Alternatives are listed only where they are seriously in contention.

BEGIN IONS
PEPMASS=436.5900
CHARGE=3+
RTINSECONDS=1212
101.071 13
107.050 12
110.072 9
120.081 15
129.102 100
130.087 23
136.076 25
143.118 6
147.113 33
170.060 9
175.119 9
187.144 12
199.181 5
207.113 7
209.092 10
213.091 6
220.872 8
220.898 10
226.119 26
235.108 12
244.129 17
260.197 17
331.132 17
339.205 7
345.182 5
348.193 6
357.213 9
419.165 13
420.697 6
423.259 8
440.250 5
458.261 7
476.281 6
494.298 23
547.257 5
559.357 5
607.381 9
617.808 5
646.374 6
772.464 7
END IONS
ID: DKITDKIAYLK
Confidence in the match: confident, 99%
Mods: none
Elemental formula: C60H102N14O18
Monoisotopic mass: 1306.7497 Da
Precursor mass error: -1.1 ppm
Bond coverage: 8 of 10
Measured neutral mass: 1306.748 Da
Assignments: 147.113 y1, 260.197 y2, 423.259 y3, 494.298 y4, 607.381 y5, 476.281 y8²⁺, 244.129 b2, 357.213 b3, 458.261 b4, 129.102 y1-H2O, 130.087 y1-NH3, 226.119 b2-H2O, 339.205 b3-H2O, 440.250 b4-H2O, 207.113 int. AY-CO, 235.108 int. AY, 348.193 int. IAY, 136.076 imm. Y

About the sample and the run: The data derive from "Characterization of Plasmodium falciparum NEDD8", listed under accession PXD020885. Organism of origin: Saccharomyces cerevisiae. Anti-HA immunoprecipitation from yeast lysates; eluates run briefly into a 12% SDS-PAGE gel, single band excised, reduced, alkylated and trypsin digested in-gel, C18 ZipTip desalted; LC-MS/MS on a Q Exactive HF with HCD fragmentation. Experimental condition: strain: BY4741; material: anti-HA immunoprecipitate of cell lysate; genotype: rub1 deletion expressing HA-tagged P. falciparum NEDD8; treatment: anti-HA immunoprecipitation; medium: YPD; extract: in-gel tryptic digest. Proteins were subjected to digestion with trypsin. Instrument: Q Exactive HF, HCD.